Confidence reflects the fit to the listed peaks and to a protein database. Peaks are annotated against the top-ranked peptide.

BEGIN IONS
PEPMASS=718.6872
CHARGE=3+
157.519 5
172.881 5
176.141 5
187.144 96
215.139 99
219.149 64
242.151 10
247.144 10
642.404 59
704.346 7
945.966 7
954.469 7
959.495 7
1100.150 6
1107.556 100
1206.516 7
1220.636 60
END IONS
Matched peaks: y5 642.40 | y8 +DSD 959.50 | y12^2 704.35 | y17^2 954.47 | b2 +FV 247.14 | a2 219.15
Possible identities:
1. FVNATDVDGIYDSDPRKNK (possible)
Measured neutral mass: 2153.040 Da

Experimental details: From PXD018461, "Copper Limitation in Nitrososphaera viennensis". Species of origin: Nitrososphaera viennensis EN76. The sample: strain: EN76; material: cells; treatment: copper limitation (TETA chelator); time: 13 days; extract: TRIzol protein extract. The protein sample was treated with trypsin for digestion. Mass spectrometer used: Q Exactive Plus. Charge deconvolution was applied to those fragments whose charge was readable.